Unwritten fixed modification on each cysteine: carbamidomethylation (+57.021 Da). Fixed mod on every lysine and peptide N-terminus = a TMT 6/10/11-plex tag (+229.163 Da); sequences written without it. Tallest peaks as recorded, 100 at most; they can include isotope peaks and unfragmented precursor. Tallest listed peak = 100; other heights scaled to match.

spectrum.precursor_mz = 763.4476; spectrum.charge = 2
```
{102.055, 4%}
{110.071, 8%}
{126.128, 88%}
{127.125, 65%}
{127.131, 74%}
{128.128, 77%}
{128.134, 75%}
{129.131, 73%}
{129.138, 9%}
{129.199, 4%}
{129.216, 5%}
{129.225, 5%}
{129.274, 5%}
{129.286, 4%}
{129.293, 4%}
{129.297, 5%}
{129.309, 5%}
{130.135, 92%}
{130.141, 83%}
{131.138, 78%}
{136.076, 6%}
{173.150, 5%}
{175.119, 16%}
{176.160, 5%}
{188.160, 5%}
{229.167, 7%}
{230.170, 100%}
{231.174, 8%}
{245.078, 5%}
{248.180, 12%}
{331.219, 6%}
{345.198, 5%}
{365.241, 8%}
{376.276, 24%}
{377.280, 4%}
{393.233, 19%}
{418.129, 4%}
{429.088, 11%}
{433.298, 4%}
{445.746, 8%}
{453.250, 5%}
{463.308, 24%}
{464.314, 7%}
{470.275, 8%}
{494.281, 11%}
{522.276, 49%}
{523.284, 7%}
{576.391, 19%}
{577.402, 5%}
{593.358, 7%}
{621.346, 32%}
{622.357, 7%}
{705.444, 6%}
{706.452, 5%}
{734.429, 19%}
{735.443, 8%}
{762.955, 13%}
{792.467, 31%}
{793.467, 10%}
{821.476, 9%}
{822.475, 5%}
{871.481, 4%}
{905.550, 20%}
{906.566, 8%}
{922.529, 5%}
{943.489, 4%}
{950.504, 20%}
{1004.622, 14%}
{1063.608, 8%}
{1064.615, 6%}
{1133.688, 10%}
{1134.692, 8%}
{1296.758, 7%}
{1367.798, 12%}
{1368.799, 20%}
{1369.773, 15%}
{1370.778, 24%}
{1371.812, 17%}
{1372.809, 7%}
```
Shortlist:
  YEVISEISK (0.99)
Modified residues: only the fixed ones | Elemental formula: C64[13C]8H118N12[15N]2O21 | Cleavages seen: 7 of 8 | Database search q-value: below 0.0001 | Order not shown by the fragments: S5-E6
Interpreted peaks: immonium E 102.055 | reporter ion 126.128 | reporter ion 127.125 | reporter ion 127.131 | reporter ion 128.128 | reporter ion 128.134 | reporter ion 129.131 | reporter ion 129.138 | reporter ion 130.135 | reporter ion 130.141 | reporter ion 131.138 | immonium Y 136.076 | whole tag 230.170 | whole tag M+1 231.174 | a1 365.241 | y1 376.276 | y1 M+1 377.280 | b1 393.233 | y2 463.308 | y2 M+1 464.314 | a2 494.281 | b2 522.276 | b2 M+1 523.284 | y3 576.391 | b3 621.346 | b4 734.429 | y5 792.467 | y5 M+1 793.467 | y6 905.550 | b6 950.504 | y7 1004.622

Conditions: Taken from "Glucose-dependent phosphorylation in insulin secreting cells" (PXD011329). The sample under study is from Rattus norvegicus. The study asks how glucose stimulation changes protein phosphorylation and kinase activity over time in insulin-secreting rat beta-cells. INS-1E cells were exposed to high glucose (16.7 mM) or kept at low glucose (2.5 mM) for 5, 30 and 60 min. Samples were TMT10plex-multiplexed, so each run holds several conditions, and both phospho-enriched and non-enriched fractions were analysed. Recorded for this sample: strain: INS-1E; material: cell lysate; medium: Krebs-Ringer bicarbonate HEPES buffer; multiplexed conditions: high glucose 16.7 mM and low glucose 2.5 mM at 5, 30 and 60 min. Protein digestion was performed with trypsin. For these measurements the instrument was LTQ Orbitrap Elite.